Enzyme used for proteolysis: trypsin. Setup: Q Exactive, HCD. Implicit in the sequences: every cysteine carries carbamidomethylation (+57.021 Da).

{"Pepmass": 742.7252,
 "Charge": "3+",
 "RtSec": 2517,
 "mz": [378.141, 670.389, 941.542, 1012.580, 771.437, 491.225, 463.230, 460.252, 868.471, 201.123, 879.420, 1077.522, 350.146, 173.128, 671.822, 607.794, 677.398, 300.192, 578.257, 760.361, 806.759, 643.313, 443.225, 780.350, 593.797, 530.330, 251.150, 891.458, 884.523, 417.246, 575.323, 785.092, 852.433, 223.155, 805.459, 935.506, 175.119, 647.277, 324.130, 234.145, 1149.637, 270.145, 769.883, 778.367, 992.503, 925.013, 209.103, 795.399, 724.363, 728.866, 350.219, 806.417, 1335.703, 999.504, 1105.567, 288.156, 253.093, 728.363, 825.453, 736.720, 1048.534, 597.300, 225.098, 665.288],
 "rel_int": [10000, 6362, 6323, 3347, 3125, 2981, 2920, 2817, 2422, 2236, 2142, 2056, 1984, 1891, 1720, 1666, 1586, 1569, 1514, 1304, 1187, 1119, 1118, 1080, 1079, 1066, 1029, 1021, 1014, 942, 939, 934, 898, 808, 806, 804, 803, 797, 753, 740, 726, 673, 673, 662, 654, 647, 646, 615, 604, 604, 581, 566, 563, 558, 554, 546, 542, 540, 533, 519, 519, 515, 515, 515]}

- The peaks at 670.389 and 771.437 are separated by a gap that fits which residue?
  Observed difference: 101.048. Matching residue: threonine (T). Residue mass: 101.048.

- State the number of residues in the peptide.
  21 residues long.

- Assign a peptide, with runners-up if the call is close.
  (-17.03)-QEHISSLIADHAGLTPIPSTR
Assignment confidence: 0.99
Next best: none

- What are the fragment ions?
  * 173.128 = IS-CO internal
* 175.119 = y1
* 201.123 = IS internal
* 209.103 = HA internal
* 223.155 = HI-CO internal
* 225.098 = DH-CO internal
* 251.150 = HI internal
* 253.093 = DH internal
* 270.145 = ISS-H2O internal
* 288.156 = ISS internal
* 324.130 = ADH internal
* 350.146 = a3
* 378.141 = b3
* 443.225 = y4-NH3
* 460.252 = y4
* 463.230 = a4
* 491.225 = b4
* 575.323 = y11(2+)
* 578.257 = b5
* 607.794 = b11(2+)
* 643.313 = b12(2+)
* 647.277 = b6-H2O
* 665.288 = b6
* 670.389 = y6
* 671.822 = b13(2+)
* 728.363 = b14(2+)
* 728.866 = b14(2+) 13C
* 736.720 = precursor-H2O(3+)
* 760.361 = b7-H2O
* 769.883 = b15-H2O(2+)
* 771.437 = y7
* 778.367 = b7
* 868.471 = y17(2+)
* 884.523 = y8
* 891.458 = b8
* 925.013 = y18(2+)
* 941.542 = y9
* 1012.580 = y10
* 1077.522 = b10
* 1149.637 = y11
* 1335.703 = y13

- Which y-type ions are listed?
  y1, y4, y6, y7, y8, y9, y10, y11, y13, y17 and y18.

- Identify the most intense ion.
  The peak at m/z 378.141 is assigned to b3, which represents the first 3 residues (QEH), charge 1+.

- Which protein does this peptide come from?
  Acetyl-CoA acetyltransferase (MTH_793, O26884, Methanothermobacter thermautotrophicus), residues 60 to 80.

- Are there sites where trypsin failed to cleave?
  Missed sites: 0.